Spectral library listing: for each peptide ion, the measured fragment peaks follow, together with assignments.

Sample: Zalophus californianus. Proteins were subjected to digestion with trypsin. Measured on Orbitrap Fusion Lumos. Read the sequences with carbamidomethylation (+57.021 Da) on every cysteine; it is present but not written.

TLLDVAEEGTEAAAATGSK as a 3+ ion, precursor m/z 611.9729
101.071 16
102.055 20 imm(E)
110.071 14
120.081 97
129.102 17 y1-H2O
130.065 10
136.076 32
143.118 16
147.113 12 y1
159.092 11
171.113 13
175.119 18
185.166 9
187.108 11
187.144 100 a2
201.087 10
201.124 14
207.113 12
213.087 10
215.140 51 b2
229.119 9
235.109 10
244.167 11
291.167 21 y3
304.175 8
312.166 15
327.163 23
329.194 38
392.215 24 y4
441.239 15
443.254 11 b4
448.229 11
463.252 27 y5
476.263 18
482.736 19
491.742 25
534.291 40 y6
551.280 18
556.274 18
565.277 13
569.303 10
577.312 16
605.330 40 y7
638.809 8
639.320 8
653.317 17
664.342 19
673.325 9
676.364 45 y8
721.366 37
739.414 13
805.406 24 y9
822.409 14
873.424 10
895.447 11
898.416 9
945.477 13 y11-H2O
963.480 13 y11
964.476 20
982.477 13
997.509 9
1011.498 10 b10-H2O
1074.519 8 y12-H2O
1129.547 17
Conf.: 0.99

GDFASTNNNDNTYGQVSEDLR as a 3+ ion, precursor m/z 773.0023
101.071 7 imm(Q)
119.049 3
120.081 90 imm(F)
127.050 3
129.066 5
136.076 60 imm(Y)
155.082 4
158.093 5 y1-NH3
169.061 6
171.077 4
173.056 5 b2
175.120 28 y1
183.114 5
186.088 14 GQ internal
191.119 6 FA-CO internal
199.072 4
201.124 4
216.099 7 TN internal
219.114 7 FA internal
229.094 5 NN internal
235.109 4
237.125 7
271.178 6 y2-NH3
283.142 8
284.126 7
288.205 100 y2
292.131 4 a3
320.126 29 b3
332.111 10 SED internal
344.122 4 NND internal
349.152 5 YGQ internal
363.169 4 a4
391.163 6 b4
403.233 13 y3
413.169 17
458.169 4 NNND internal
478.194 3 b5
498.261 5
526.255 6
532.277 8 y4
602.285 5 y5-NH3
619.308 67 y5
639.210 4
666.399 5
667.401 5
718.377 38 y6
829.413 6 y7-NH3
834.489 35
835.492 50
846.436 13 y7
858.547 8
886.434 11 y8-NH3
903.459 71 y8
929.582 8
948.578 5
982.498 5
1030.635 6
1066.523 21 y9
1077.620 4
1167.572 6 y10
1201.698 7
1263.656 4
1264.604 5
1360.735 9
Conf.: 0.99

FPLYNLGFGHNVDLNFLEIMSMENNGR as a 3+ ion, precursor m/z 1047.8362
110.071 16 imm(H)
120.081 47 imm(F)
136.076 13 imm(Y)
175.120 13 y1
183.150 22 PL-CO internal
211.145 23 PL internal
215.140 8 LE-CO internal
217.135 34 a2
232.141 8 y2
233.166 8
243.135 10 LE internal
245.130 40 b2
329.155 8 y3-NH3
358.215 18 b3
374.210 16 PLY internal
375.207 11 LNF internal
443.202 10 y4-NH3
460.229 27 y4
488.254 12 PLYN internal
493.282 10 a4
521.279 10 b4
589.273 21 y5
590.284 9
601.337 9 PLYNL internal
630.815 15 b11++
631.317 17 b11++ isotope
635.321 8 b5
664.328 14
664.829 17
720.313 28 y6
727.319 13
737.863 30 b13++
738.364 33 b13++ isotope
778.393 10
794.400 8 b14++
807.346 86 y7
840.406 14
851.426 22 b15++
851.928 26 b15++ isotope
903.429 8
921.370 8
924.961 8 b16++
925.465 13 b16++ isotope
938.388 100 y8
954.450 18
1051.471 72 y9
1067.527 10
1101.513 9
1117.514 11
1162.502 13 y10-H2O
1163.506 14 y10-H2O isotope
1180.514 77 y10
1214.599 8
1230.592 9
1293.598 43 y11
1327.641 9
1328.646 12
1344.650 8
1440.677 25 y12
1475.716 9
1554.718 16 y13
1555.717 21 y13 isotope
1668.791 10
1782.821 8 y15
Conf.: 0.99

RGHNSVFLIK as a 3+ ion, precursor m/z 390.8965
110.071 6 imm(H)
120.081 15 imm(F)
126.628 2
129.102 9 y1-H2O
130.086 14 y1-NH3
134.306 2
136.039 3
143.082 5
147.113 14 y1
149.023 100
154.050 7
159.113 2
162.101 14
167.034 14
171.699 3
175.120 8
222.145 3
224.742 3
233.120 8 b4++
233.165 4
247.145 4
251.044 3
257.161 4
260.198 5 y2
261.159 6
262.638 5
267.631 11 b5-H2O++
274.188 4
276.636 19 b5++
303.168 5
303.664 4
312.170 4
317.166 6 b6-H2O++
323.195 5 a3
326.171 7 b6++
351.190 11 b3
460.267 5
547.300 15
552.272 6 b5
623.338 4 a6
651.340 7 b6
770.258 3
770.412 10 a7
798.401 6 b7
Conf.: 0.99

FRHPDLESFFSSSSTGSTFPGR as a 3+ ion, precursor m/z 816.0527
120.081 100 imm(F)
136.076 6
143.118 19
171.113 12
171.150 7
175.119 15 y1
207.113 10 SF-CO internal
213.088 6 PD internal
235.109 10 SF internal
244.167 32
287.151 10 b2-NH3
304.178 12 b2
312.167 25 y3-NH3
320.125 10
327.163 18 b5++
329.194 36 y3
355.199 9
383.706 9 b6++
429.247 17
441.237 17 b3
448.226 20 b7++
476.264 14 y4
482.737 36 b8-H2O++
491.743 34 b8++
542.334 15
551.281 13
556.273 19 b9-H2O++
565.277 16 b9++
577.312 14 y5
638.814 11 b10++
641.401 7
653.319 30 b5
664.343 19 y6
673.322 9 b11-H2O++
721.367 52 y7
742.449 20
766.401 10 b6
822.414 40 y8
855.533 17
856.459 21
857.459 29
867.453 7 a7
895.446 25 b7
909.447 40 y9
954.478 9 a8
964.468 28 b8-H2O
982.479 25 b8
983.596 7
996.479 36 y10
1003.524 8
1004.528 15
1083.513 36 y11
1101.551 31 a9
1117.601 8
1129.547 36 b9
1134.528 8
1141.658 9
1152.531 8 y12-H2O
1170.544 50 y12
1188.649 10
1248.625 12 a10
1276.621 10 b10
1313.713 11
1317.611 17 y13
Conf.: 0.99